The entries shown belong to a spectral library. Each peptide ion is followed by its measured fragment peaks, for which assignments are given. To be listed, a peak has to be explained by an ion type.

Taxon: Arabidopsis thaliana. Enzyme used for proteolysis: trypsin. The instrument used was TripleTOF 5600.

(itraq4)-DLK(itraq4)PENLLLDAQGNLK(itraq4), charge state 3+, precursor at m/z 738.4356
260.136 0.48 b1; 373.219 0.21 b2; 404.292 0.68 y2; 493.284 0.89 b6^2; 501.314 0.37 y3-NH3; 549.827 0.90 b7^2; 575.364 1.00 y4; 606.366 0.90 b8^2
617.425 0.44 a3; 645.427 0.90 b3; 774.471 0.63 y6; 889.502 0.35 y7; 985.548 0.28 b6; 1002.572 0.64 y8; 1211.745 0.14 b8; 1510.861 0.16 b11
Confidence: secure, 99%

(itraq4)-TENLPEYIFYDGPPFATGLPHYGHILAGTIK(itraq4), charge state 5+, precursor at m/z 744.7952
218.161 0.11 a1; 270.109 0.08 internal DGP; 291.212 0.28 y1; 347.206 0.06 a2; 375.193 0.12 b2; 399.203 0.08 internal GPPF; 404.297 0.15 y2; 461.246 0.16 a3
472.220 0.09 b3-NH3; 489.237 0.45 b3; 505.338 0.06 y3; 562.372 0.14 y4; 584.312 0.08 b4-H2O; 587.315 0.06 internal PFATGL; 592.263 0.07 internal PHYGH; 602.326 1.00 b4
633.398 0.22 y5; 677.394 0.06 y11^2; 705.343 0.07 internal PHYGHI; 712.073 0.09 y19^3; 746.479 0.14 y6; 828.419 0.37 b6; 859.582 0.12 y7; 963.483 0.11 a7
991.485 0.26 b7; 1104.571 0.20 b8; 1450.827 0.12 y12; 1721.965 0.11 y15; 1940.101 0.11 y17; 2306.241 0.06 y21
Confidence: secure, 99%

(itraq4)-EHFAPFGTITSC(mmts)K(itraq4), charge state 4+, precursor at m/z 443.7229
145.107 0.09 intact tag; 274.156 0.15 b1; 279.642 0.11 b3^2; 285.134 0.06 internal HF; 291.211 0.33 y1; 302.148 0.12 internal PFG; 314.644 0.16 y4^2; 315.162 0.15 b4^2
383.216 0.08 a2; 403.193 0.09 internal PFGT; 411.203 0.34 b2; 439.475 0.08 p-NH3^4; 440.211 0.92 y2; 465.732 0.12 b7^2; 516.283 0.07 internal PFGTI; 527.254 0.69 y3
530.285 0.12 a3; 558.271 0.18 b3; 563.797 0.14 b9-H2O^2; 614.317 0.05 b10-H2O^2; 628.285 0.32 y4; 629.311 1.00 b4; 726.371 0.02 b5; 741.372 0.02 y5
873.453 0.06 b6; 886.441 0.28 p^2; 930.456 0.16 b7; 1013.504 0.45 b8-H2O; 1031.494 0.29 b8; 1046.507 0.02 y8; 1144.598 0.12 b9; 1245.661 0.17 b10
Confidence: secure, 99%

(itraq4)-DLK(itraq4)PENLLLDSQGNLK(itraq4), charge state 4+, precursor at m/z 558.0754
260.133 0.33 b1; 370.255 0.05 internal K(itraq4)P; 373.226 0.04 b2; 386.289 0.10 y2-H2O; 404.295 0.62 y2; 501.315 0.32 y3-NH3; 518.340 0.39 y3; 549.825 0.85 b7^2
575.361 1.00 y4; 606.365 0.63 b8^2; 612.382 0.03 internal LK(itraq4)PE; 617.423 0.05 a3; 645.411 0.40 b3; 686.390 0.16 y5-NH3; 703.419 0.07 y5; 755.420 0.05 b11-NH3^2
773.427 0.03 y6-NH3; 871.505 0.15 b5; 888.466 0.09 y7-NH3; 905.495 0.05 y7; 913.501 0.05 b14^2; 957.562 0.14 a6; 968.525 0.05 b6-NH3; 985.560 0.20 b6
1098.642 0.09 b7; 1211.729 0.06 b8; 1324.811 0.30 b9; 1439.840 0.49 b10; 1526.876 0.16 b11; 1636.917 0.04 b12-H2O; 1654.932 0.08 b12; 1693.921 0.04 b13-H2O
1711.954 0.11 b13
Confidence: secure, 99%